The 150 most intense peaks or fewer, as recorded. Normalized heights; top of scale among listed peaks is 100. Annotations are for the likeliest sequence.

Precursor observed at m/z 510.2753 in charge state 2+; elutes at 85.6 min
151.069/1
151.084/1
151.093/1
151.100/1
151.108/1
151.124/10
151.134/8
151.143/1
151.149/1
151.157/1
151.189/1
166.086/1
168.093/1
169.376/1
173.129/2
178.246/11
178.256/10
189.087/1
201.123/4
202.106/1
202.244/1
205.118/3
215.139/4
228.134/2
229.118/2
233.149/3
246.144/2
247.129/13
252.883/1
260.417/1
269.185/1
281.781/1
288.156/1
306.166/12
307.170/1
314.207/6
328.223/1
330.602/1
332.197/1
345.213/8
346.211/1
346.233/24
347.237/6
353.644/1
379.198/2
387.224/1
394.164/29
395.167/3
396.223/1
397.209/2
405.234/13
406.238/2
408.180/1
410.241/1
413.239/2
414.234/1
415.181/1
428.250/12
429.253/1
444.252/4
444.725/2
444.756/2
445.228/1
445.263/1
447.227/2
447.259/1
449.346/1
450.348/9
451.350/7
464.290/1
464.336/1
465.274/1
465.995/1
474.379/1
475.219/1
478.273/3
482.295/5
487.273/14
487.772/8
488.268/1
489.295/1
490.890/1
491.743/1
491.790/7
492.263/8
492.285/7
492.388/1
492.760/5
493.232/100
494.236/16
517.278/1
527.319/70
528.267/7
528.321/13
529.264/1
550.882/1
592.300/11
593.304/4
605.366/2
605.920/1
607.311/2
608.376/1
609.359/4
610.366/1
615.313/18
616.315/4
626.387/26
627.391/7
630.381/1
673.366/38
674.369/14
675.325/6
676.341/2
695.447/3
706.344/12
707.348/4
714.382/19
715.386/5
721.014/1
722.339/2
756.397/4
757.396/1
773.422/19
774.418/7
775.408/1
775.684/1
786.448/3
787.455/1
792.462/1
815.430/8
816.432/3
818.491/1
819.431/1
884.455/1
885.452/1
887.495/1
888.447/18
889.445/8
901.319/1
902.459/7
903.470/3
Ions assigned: a2+ 173.129; b2+ 201.123; internal-LN 228.134; y2-H2O+ 229.118; y2+ 247.129; b3+ 314.207; y3+ 394.164; y3+ isotope 395.167; b4-H2O+ 410.241; b4+ 428.250; b4+ isotope 429.253; y4-H2O+ 475.219; p-CH4SO++ 478.273; y4+ 493.232; y4+ isotope 494.236; b5+ 527.319; b5+ isotope 528.321; y5+ 592.300; y5+ isotope 593.304; b6-H2O+ 608.376; b6-NH3+ 609.359; b6-NH3+ isotope 610.366; b6+ 626.387; b6+ isotope 627.391; y6+ 706.344; y6+ isotope 707.348; b7-NH3+ 756.397; b7-NH3+ isotope 757.396; b7+ 773.422; b7+ isotope 774.418; y7+ 819.431; b8+ 888.447; b8+ isotope 889.445
Rank 1: SLLNVVM(ox)DL, confident
Elemental formula: C44H78N10O15S; Monoisotopic mass: 1018.5369 Da; Precursor mass error: -0.8 ppm; Explained intensity: 51%; Bonds covered: 7 of 8; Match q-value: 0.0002; Protein's organism: Homo sapiens
Likely interfering peptide: QLFQGVLTL/2 at m/z 509.80, with y2+ 233.149; y3+ 346.233; b4+ 517.278; y6+ 630.381; b6+ 673.366; b7+ 786.448; b8+ 887.495

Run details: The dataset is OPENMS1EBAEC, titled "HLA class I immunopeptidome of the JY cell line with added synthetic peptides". The sample under study is from Homo sapiens. HLA class I immunopeptidome of the JY cell line was measured with synthetic tumor-associated peptides (TUMAPs) spiked in at different amounts. The design is a dilution series of the added peptides with triplicate runs per level. Experimental condition: strain: JY cell line. Prep note: protease digestion skipped. Which fragmentation method? CID.